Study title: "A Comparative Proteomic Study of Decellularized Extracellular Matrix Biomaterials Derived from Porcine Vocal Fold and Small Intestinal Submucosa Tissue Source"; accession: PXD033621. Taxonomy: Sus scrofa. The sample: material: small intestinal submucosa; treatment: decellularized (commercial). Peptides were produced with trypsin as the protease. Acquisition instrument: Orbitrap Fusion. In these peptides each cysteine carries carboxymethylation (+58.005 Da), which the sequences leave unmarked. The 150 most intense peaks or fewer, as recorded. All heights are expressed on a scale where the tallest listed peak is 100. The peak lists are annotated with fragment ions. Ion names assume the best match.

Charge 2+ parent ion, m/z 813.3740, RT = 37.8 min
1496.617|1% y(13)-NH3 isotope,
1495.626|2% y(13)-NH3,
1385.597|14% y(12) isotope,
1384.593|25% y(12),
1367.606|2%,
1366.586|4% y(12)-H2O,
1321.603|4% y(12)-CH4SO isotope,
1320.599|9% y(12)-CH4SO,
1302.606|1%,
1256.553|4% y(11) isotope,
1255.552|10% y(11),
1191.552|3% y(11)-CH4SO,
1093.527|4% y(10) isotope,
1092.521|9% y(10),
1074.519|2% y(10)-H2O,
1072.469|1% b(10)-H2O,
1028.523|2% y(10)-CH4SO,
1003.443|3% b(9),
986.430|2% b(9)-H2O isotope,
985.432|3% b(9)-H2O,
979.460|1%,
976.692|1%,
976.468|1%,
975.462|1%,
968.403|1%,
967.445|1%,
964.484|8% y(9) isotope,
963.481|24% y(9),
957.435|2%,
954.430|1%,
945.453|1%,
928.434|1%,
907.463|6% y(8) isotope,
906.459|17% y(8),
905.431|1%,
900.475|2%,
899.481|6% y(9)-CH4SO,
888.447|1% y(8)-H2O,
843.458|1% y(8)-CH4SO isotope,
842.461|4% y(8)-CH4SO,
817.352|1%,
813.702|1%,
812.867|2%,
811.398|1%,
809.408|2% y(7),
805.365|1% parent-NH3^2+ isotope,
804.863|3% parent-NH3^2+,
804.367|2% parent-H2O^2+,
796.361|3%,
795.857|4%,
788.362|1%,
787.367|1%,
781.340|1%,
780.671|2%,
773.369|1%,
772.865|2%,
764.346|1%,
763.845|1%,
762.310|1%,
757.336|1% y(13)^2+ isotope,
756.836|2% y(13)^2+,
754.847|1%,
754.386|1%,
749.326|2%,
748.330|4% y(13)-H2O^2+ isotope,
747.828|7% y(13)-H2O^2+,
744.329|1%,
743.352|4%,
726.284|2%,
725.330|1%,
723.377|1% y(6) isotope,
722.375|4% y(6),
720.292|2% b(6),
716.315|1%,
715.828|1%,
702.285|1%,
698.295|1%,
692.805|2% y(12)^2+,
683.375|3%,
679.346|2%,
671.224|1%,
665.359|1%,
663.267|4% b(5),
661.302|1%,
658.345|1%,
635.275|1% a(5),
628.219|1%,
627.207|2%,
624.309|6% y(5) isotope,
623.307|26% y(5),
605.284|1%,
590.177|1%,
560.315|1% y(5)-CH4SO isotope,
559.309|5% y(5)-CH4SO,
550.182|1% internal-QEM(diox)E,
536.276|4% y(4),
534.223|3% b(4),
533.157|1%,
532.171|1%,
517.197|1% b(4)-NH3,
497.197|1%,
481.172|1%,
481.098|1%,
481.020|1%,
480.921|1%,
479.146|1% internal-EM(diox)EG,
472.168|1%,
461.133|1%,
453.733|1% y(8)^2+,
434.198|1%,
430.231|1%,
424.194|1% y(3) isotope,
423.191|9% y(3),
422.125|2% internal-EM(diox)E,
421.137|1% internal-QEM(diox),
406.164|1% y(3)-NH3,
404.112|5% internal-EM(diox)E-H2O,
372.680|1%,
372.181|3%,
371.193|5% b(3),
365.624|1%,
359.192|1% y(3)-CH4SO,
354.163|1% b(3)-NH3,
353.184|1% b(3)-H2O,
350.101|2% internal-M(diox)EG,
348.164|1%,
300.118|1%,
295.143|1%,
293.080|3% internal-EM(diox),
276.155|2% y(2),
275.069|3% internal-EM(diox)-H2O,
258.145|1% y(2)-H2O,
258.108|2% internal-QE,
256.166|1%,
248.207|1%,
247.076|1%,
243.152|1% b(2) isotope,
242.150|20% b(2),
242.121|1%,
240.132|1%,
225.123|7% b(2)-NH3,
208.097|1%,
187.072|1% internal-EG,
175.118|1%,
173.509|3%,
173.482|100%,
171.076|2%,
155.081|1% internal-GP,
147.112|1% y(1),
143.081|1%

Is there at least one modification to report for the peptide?
Yes, the following: dioxidation on M4 and oxidation on M12.

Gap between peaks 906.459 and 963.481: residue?
The gap equals 57.022 and corresponds to glycine (G), which has a residue mass of 57.021.

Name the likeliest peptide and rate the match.
- LQEM(diox)EGPSVSIM(ox)EK [90%]